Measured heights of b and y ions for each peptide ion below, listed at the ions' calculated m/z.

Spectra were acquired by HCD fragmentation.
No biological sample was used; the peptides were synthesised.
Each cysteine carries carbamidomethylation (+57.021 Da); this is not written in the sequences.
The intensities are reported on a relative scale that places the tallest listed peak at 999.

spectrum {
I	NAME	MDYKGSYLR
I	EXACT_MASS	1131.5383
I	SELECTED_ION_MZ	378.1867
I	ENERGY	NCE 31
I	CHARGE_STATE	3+
ProductMz, INTENSITY, annotation
175.12, 200, y1
247.07, 30, b2
288.20, 140, y2
362.21, 250, y6++
443.74, 140, y7++
451.27, 100, y3
501.26, 110, y8++
538.30, 120, y4
595.32, 999, y5
723.41, 220, y6
}

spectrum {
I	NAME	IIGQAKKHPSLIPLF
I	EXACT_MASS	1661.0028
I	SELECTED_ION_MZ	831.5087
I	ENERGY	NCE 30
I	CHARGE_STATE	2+
ProductMz, INTENSITY, annotation
166.09, 90, y1
227.18, 120, b2
279.17, 190, y2
376.22, 999, y3
483.29, 30, b5
489.31, 80, y4
530.82, 190, b10++
587.36, 290, b11++
643.90, 629, b12++
692.43, 170, b13++
718.42, 90, y13++
739.48, 60, b7
748.97, 160, b14++
786.48, 60, y7
876.54, 70, b8
923.53, 30, y8
1051.63, 40, y9
1060.63, 160, b10
1173.71, 110, b11
1250.76, 50, y11
1286.79, 789, b12
1435.84, 70, y13
}

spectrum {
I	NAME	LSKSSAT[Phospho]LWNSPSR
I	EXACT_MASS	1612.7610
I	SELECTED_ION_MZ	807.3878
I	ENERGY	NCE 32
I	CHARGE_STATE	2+
ProductMz, INTENSITY, annotation
175.12, 280, y1
201.12, 110, b2
329.22, 210, b3
359.20, 480, y3
416.25, 440, b4
446.24, 420, y4
560.28, 470, y5
707.33, 500, y12++
746.36, 999, y6
750.85, 120, y13++
859.44, 769, y7
1198.53, 170, y10
1285.56, 310, y11
}

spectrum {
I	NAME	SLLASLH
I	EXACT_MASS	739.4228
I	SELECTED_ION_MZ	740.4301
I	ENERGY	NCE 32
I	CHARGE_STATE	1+
ProductMz, INTENSITY, annotation
156.08, 999, y1
201.12, 280, b2
269.16, 380, y2
314.21, 390, b3
356.19, 420, y3
385.24, 160, b4
427.23, 230, y4
472.28, 180, b5
540.31, 180, y5
585.36, 40, b6
}

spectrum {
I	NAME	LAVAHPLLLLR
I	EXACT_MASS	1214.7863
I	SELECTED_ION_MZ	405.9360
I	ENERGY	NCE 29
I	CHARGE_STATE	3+
ProductMz, INTENSITY, annotation
175.12, 60, y1
185.13, 90, b2
288.20, 10, y2
362.76, 70, y6++
401.29, 30, y3
431.29, 190, y7++
466.81, 40, y8++
514.37, 80, y4
516.34, 80, y9++
551.86, 180, y10++
627.46, 80, y5
724.51, 999, y6
861.57, 70, y7
932.60, 60, y8
}

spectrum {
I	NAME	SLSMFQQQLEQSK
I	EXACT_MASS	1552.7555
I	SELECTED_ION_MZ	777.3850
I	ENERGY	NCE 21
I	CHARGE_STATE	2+
ProductMz, INTENSITY, annotation
147.11, 120, y1
201.12, 200, b2
234.14, 380, y2
288.16, 280, b3
362.20, 380, y3
419.20, 120, b4
491.25, 500, y4
494.76, 20, y8++
566.26, 170, b5
568.29, 200, y9++
604.33, 310, y5
633.81, 260, y10++
677.33, 999, y11++
694.32, 150, b6
732.39, 320, y6
733.87, 30, y12++
822.38, 120, b7
860.45, 519, y7
950.44, 120, b8
988.51, 549, y8
1063.52, 190, b9
1135.57, 549, y9
1192.57, 130, b10
1266.61, 130, y10
1320.63, 110, b11
1353.65, 210, y11
1407.66, 50, b12
}

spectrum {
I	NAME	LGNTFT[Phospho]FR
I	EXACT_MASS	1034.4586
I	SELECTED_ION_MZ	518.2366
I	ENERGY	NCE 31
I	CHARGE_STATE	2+
ProductMz, INTENSITY, annotation
171.11, 629, b2
175.12, 500, y1
285.16, 310, b3
322.19, 999, y2
376.16, 90, y5++
386.20, 90, b4
503.20, 160, y3
533.27, 40, b5
650.27, 290, y4
751.32, 330, y5
865.36, 360, y6
922.38, 879, y7
}

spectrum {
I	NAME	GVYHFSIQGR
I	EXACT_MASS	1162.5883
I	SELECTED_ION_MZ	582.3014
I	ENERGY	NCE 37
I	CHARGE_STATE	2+
ProductMz, INTENSITY, annotation
157.10, 30, b2
175.12, 110, y1
232.14, 60, y2
360.20, 60, y3
422.72, 310, y7++
457.22, 60, b4
473.28, 70, y4
504.26, 40, y8++
560.32, 549, y5
604.29, 20, b5
707.38, 999, y6
844.44, 310, y7
1007.51, 100, y8
}

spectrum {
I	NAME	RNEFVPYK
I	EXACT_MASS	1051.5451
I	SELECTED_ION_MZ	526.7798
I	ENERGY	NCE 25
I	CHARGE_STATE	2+
ProductMz, INTENSITY, annotation
147.11, 222, y1
372.20, 111, b6++
407.23, 666, y3
547.26, 111, b4
646.33, 999, b5
906.45, 278, b7
}